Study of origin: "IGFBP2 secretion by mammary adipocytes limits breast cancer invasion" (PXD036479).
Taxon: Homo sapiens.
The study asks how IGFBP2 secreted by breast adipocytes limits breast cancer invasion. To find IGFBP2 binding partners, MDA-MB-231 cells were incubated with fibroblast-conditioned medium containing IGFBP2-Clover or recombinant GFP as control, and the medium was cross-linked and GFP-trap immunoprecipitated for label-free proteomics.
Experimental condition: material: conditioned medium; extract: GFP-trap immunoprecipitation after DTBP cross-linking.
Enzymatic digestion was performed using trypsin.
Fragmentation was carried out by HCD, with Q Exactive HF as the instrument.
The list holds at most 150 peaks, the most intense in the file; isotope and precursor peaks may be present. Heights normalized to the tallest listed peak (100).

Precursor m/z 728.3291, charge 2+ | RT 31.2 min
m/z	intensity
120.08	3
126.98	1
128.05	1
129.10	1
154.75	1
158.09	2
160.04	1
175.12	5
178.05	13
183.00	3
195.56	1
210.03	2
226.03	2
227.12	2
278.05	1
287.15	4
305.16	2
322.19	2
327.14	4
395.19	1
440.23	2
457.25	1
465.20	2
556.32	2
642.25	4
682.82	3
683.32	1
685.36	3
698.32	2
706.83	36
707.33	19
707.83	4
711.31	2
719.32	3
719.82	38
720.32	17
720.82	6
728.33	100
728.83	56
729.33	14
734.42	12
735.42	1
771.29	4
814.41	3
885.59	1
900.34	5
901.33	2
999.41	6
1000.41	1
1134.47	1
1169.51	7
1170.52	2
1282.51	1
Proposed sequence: [Carbamyl]-SRGIVEEC[Carbamidomethyl]C[Carbamidomethyl]FR
P(correct): 0.85
Modifications: carbamylation on the N-terminus, carbamidomethylation on C8 and carbamidomethylation on C9
Theoretical neutral mass: 1454.6395 Da
Precursor error: +2.9 ppm
Explained intensity: 72%
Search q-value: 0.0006
Source protein: Insulin-like growth factor 2 (IGF2, P01344)
Residues: 63-73
Organism: Homo sapiens
Neutral mass: 1454.644 Da
Residues whose order the peaks leave open: S1-R2, G3-I4
Ion assignments: 175.12: y1, 322.19: y2, 642.25: y4, 771.29: y5, 900.34: y6, 999.41: y7, 1169.51: y9, 287.15: b2, 457.25: b4, 556.32: b5, 685.36: b6, 814.41: b7, 1134.47: b9, 158.09: y1-NH3, 305.16: y2-NH3, 465.20: y3-NH3, 327.14: b3-NH3, 440.23: b4-NH3, 719.32: p-H2O++, 719.82: p-NH3++, 728.33: p++, 120.08: immonium F, 720.32: p-NH3++ isotope, 720.82: p-NH3++ 2nd isotope, 728.83: p++ isotope, 729.33: p++ 2nd isotope, 1000.41: y7 isotope, 1170.52: y9 isotope